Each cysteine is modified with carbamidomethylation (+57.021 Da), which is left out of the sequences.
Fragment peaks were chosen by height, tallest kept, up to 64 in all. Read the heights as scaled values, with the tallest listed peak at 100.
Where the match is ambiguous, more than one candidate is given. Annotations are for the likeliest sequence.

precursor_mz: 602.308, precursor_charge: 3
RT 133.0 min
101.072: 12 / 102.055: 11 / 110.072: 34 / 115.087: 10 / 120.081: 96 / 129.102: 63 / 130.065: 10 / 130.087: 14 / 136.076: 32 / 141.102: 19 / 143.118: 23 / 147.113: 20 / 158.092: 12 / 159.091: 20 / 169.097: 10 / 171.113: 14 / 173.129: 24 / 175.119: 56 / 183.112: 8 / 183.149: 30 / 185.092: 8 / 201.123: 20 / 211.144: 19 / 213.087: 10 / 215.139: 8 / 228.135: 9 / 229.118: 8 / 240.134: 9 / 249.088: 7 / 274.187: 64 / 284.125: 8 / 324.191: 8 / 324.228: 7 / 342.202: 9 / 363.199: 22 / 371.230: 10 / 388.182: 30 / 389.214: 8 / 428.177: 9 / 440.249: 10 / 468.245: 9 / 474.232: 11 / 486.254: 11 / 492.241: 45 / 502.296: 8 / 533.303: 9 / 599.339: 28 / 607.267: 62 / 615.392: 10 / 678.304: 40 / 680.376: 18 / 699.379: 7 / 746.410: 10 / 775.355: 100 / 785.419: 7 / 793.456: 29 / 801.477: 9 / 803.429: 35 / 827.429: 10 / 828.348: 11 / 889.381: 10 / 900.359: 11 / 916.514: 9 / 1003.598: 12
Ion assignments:
Imm-E: 102.055
Imm-F: 120.081
int. PA-CO: 141.102
int. GL-CO: 143.118
y1-NH3: 158.092
int. PA: 169.097
int. GL: 171.113
y1: 175.119
int. LD-CO: 201.123
int. LN: 228.135
int. LD: 229.118
b2-H2O: 240.134
int. PAD: 284.125
int. LDI: 342.202
y3: 363.199
b3: 371.230
y7²⁺: 388.182
b4-H2O: 468.245
y4-H2O: 474.232
b4: 486.254
y4: 492.241
b5: 599.339
y5: 607.267
y6: 678.304
b6: 746.410
y7: 775.355
b7-H2O: 785.419
b7: 803.429
b8: 916.514
Proposed sequence: KELDIFGLNPADESTR [0.99]
Mods: none; Monoisotopic mass: 1803.9003 Da; Explained intensity: 56%; Bond coverage: 12 of 15; Protein match: Platelet-derived growth factor receptor alpha (PDGFRA, P16234); Precursor neutral mass: 1803.902 Da

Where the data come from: This one is from Homo sapiens. Sample conditions: material: primary fibroblasts; treatment: interleukin 1-beta; extract: cytoplasmic fraction; method: Q Exactive, data-dependent, label-free. Peptides were produced with trypsin as the protease. Fragmentation used: HCD.